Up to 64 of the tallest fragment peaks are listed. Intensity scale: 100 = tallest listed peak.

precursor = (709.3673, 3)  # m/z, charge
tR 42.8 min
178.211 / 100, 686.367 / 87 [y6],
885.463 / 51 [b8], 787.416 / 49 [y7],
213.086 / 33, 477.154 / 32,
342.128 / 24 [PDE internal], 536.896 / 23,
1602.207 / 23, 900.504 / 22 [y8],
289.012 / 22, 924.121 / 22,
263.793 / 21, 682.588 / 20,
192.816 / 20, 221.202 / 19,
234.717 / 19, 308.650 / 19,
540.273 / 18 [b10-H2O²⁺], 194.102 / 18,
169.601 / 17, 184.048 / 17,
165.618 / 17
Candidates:
1) ANLKEDLTPDELTPELAEK, 60%
Precursor neutral mass: 2125.080 Da

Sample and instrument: Species sampled: Mycolicibacterium smegmatis. Experimental condition: material: cells; genotype: wild type (untagged); time: exponential phase (6 h); medium: Middlebrook 7H9 with 0.2% glycerol and 0.05% Tween 80; extract: anti-FLAG immunoprecipitation eluate. Proteins were subjected to digestion with trypsin. Spectra were recorded on Orbitrap Fusion Lumos using HCD fragmentation.